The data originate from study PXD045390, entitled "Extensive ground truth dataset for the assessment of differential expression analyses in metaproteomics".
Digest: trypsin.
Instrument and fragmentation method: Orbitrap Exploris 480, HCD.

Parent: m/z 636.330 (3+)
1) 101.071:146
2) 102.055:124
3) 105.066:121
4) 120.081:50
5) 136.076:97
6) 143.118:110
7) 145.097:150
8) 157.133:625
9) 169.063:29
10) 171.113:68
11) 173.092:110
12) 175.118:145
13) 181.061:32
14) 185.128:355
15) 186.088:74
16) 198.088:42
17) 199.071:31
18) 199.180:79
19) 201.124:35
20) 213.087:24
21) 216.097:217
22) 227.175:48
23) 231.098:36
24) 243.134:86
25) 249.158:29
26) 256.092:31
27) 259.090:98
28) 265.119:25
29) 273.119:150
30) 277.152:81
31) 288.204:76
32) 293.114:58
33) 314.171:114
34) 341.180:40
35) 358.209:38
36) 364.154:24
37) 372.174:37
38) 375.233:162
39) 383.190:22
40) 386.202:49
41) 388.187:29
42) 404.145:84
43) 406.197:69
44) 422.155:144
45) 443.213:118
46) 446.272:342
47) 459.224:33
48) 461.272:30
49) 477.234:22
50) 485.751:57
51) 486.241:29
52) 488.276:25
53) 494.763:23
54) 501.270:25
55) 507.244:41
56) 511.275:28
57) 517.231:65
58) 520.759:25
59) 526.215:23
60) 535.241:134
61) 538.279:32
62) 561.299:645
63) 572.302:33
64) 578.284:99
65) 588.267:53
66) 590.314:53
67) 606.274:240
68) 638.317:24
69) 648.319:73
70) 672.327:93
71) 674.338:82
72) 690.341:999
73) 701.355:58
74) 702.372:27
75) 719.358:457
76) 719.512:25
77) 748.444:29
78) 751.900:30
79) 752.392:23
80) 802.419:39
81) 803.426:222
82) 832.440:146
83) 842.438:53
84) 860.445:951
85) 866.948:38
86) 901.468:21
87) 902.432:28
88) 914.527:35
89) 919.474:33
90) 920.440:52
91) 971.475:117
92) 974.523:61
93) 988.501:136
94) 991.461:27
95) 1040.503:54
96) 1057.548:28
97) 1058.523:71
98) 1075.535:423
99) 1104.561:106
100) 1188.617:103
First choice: ALEEYLISQGLEDASLR, probability 99%
Calculated mass: 1905.9684 Da; Explained intensity: 84%; Cleavages seen: 15 of 16; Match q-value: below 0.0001
Fragment annotation:
175.118 y1
288.204 y2
375.233 y3
446.272 y4
561.299 y5
690.341 y6
803.426 y7
860.445 y8
988.501 y9
494.763 y9²⁺
1075.535 y10
538.279 y10²⁺
1188.617 y11
185.128 b2
314.171 b3
443.213 b4
606.274 b5
719.358 b6
832.440 b7
919.474 b8
1104.561 b10
358.209 y3-NH3
672.327 y6-H2O
842.438 y8-H2O
971.475 y9-NH3
485.751 y9-H2O²⁺
486.241 y9-NH3²⁺
1058.523 y10-NH3
588.267 b5-H2O
701.355 b6-H2O
901.468 b8-H2O
157.133 a2
578.284 a5
143.118 internal GL-CO
171.113 internal GL
186.088 internal QG
198.088 internal SQ-H2O
199.180 internal LI-CO
201.124 internal IS
216.097 internal SQ
227.175 internal LI
231.098 internal EE-CO
243.134 internal LE
249.158 internal YL-CO
259.090 internal EE
265.119 internal EY-CO
273.119 internal SQG
277.152 internal YL
293.114 internal EY
372.174 internal LEE
386.202 internal ISQG
388.187 internal EYL-H2O
404.145 internal EEY-H2O
406.197 internal EYL
422.155 internal EEY
535.241 internal LEEY
101.071 Q immonium
102.055 E immonium
136.076 Y immonium